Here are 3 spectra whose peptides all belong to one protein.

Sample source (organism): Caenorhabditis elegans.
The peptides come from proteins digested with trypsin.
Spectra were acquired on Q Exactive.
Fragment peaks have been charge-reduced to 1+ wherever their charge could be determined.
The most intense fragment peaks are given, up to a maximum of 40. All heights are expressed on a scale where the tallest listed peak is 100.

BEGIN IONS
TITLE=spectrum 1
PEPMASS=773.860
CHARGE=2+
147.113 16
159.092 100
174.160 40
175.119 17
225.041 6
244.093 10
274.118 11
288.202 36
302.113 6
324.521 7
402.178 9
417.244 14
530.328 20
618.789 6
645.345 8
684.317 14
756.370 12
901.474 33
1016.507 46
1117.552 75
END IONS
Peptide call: GADWTDQQDLELR - 99%
Peaks accounted for:
y1 175.119
y2 288.202
y3 417.244
y4 530.328
y5 645.345
y7 901.474
y8 1016.507
y9 1117.552
b3 244.093
internal-DW-28 274.118
internal-DW 302.113
W immonium 159.092

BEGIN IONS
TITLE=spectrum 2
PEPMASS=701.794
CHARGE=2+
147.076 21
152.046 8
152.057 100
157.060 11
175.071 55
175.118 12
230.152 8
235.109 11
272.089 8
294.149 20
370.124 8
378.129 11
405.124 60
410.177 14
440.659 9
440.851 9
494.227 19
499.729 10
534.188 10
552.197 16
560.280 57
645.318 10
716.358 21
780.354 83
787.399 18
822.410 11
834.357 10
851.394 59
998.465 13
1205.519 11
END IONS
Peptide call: SSDDFAANTAEM[Oxidation]K - 99%
Peaks accounted for:
y2 294.149
y4 494.227
y7 780.354
y8 851.394
y9 998.465
y9^2 499.729
b2 175.071
b4 405.124
b5 552.197
y2-64 230.152
y6-64 645.318
y7-64 716.358
y8-64 787.399
y8-17 834.357
b2-18 157.060
b3-18 272.089
b5-18 534.188
a2 147.076
internal-DDF 378.129

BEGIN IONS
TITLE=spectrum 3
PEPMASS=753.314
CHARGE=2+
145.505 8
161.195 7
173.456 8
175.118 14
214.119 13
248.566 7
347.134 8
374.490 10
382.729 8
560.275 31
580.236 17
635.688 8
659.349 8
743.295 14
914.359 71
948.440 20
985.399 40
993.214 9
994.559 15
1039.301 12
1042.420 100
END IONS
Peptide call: VGGSYGAGNYGMC[Carbamidomethyl]GR - 99%
Peaks accounted for:
y1 175.118
y5 580.236
y6 743.295
y8 914.359
y9 985.399
y10 1042.420
b3 214.119

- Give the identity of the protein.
  Probable methylcrotonoyl-CoA carboxylase beta chain, mitochondrial (mccc-2, P34385).

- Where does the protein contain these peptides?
  SSDDFAANTAEMK (83-95), VGGSYGAGNYGMCGR (486-500), GADWTDQQDLELR (539-551).

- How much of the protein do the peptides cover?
  The peptides include 41 of the 608 residues of the protein (7%).